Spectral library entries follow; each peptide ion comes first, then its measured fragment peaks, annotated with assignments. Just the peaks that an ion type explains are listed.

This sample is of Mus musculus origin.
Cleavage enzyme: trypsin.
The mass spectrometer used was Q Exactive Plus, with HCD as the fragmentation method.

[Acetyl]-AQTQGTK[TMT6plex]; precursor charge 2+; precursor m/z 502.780
101.071	41	Imm-Q
114.055	38	b1
202.118	3	internal-QT-CO
212.102	28	internal-QT-H2O
214.118	7	a2
230.113	14	internal-QT
230.170	42	tag ion
242.113	43	b2
287.133	3	internal-TQG
322.699	9	y4-H2O^2
325.150	17	b3-H2O
343.161	7	b3
376.275	44	y1
437.251	5	y6-H2O^2
453.208	3	b4-H2O
477.322	25	y2
516.333	13	y3-H2O
534.344	100	y3
644.392	6	y4-H2O
645.375	22	y4-NH3
662.401	23	y4
745.438	3	y5-H2O
763.449	14	y5
Chance of being right: 99%

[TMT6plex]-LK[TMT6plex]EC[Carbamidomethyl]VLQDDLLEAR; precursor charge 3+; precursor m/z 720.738
101.071	6	Imm-Q
102.055	8	Imm-E
112.087	6	Imm-R-NH3
158.092	23	y1-NH3
175.118	77	y1
229.129	12	y2-NH3
230.169	100	tag ion
243.133	7	internal-LE
244.092	9	internal-QD
246.155	92	y2
315.259	11	a1
343.254	12	b1
350.759	8	b2^2
375.197	7	y3
415.280	22	b3^2
488.280	6	y4
495.295	42	b4^2
544.829	33	b5^2
601.367	65	y5
665.399	10	b7^2
715.070	6	prec-NH3^3
715.403	9	prec-NH3^3 M+1
716.391	28	y6
722.912	22	b8^2
771.913	7	b9-NH3^2
780.425	58	b9^2
831.416	11	y7
836.966	14	b10^2
942.451	6	y8-NH3
958.032	6	b12^2
959.473	12	y8
1072.556	12	y9
Chance of being right: 99%

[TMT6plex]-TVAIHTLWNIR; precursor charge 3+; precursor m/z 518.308
110.071	100	Imm-H
112.087	2	Imm-R-NH3
158.092	4	y1-NH3
159.091	9	Imm-W
175.118	17	y1
187.143	5	internal-TL-CO
200.139	4	internal-NI-CO
215.138	2	internal-TL
221.102	3	internal-HT-H2O
228.133	3	internal-NI
230.169	8	tag ion
239.113	4	internal-HT
271.175	4	y2-NH3
288.202	3	y2
300.170	3	internal-LW
301.128	5	internal-WN
303.222	2	a1
331.216	10	b1
376.235	9	b5^2
385.218	5	y3-NH3
402.245	5	y3
402.289	3	a2
412.274	1	b2-H2O
414.213	3	internal-LWN
417.754	8	b6-H2O^2
426.759	6	b6^2
430.285	24	b2
461.255	8	y7-H2O^2
470.260	2	y7^2
473.327	6	a3
474.296	2	b7-H2O^2
501.322	70	b3
512.305	13	prec-H2O^3
515.259	1	internal-TLWN
571.300	2	y4-NH3
586.410	8	a4
588.323	18	y4
614.405	39	b4
624.355	2	b9-H2O^2
701.407	15	y5
784.441	2	y6-H2O
802.453	25	y6
921.500	4	y7-H2O
939.510	5	y7
Chance of being right: 99%

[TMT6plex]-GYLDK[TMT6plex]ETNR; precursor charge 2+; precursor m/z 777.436
112.087	8	Imm-R-NH3
136.075	18	Imm-Y
158.092	8	y1-NH3
175.118	56	y1
230.169	100	tag ion
272.134	4	y2-NH3
287.191	17	b1
289.162	4	y2
390.208	22	y3
422.261	10	a2
438.757	29	y5^2
450.253	19	b2
678.363	44	b4
768.431	11	prec-H2O^2
768.923	55	prec-NH3^2
859.482	9	y5-NH3
876.506	30	y5
Chance of being right: 98%